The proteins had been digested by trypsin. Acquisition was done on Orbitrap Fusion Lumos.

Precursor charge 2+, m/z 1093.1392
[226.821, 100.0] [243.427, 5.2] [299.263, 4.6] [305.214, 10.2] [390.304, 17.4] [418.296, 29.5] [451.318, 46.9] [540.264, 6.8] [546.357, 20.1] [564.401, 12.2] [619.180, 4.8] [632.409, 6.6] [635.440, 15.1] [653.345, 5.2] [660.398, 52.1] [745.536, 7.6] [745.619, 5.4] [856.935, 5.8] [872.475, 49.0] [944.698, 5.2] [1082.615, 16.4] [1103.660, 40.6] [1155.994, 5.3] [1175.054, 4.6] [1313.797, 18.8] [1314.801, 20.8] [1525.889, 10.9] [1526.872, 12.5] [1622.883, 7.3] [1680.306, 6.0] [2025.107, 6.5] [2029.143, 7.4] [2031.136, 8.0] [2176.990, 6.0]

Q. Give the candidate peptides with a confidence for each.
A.
  [TMTpro]-IQNPDPLPLEEAIK[TMTpro]: firm, 99%

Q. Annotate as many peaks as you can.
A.
305.214	intact tag
390.304	a1
418.296	b1
451.318	y1
540.264	internal PLEEA
546.357	b2
564.401	y2
632.409	a3
635.440	y3
653.345	internal PLEEAI
660.398	b3
872.475	b5
1082.615	b7
1103.660	y7
1313.797	y9
1314.801	y9 13C
1525.889	y11
1622.883	y12-NH3

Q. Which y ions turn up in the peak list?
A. y1, y2, y3, y7, y9 and y11.

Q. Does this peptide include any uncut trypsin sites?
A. None were missed.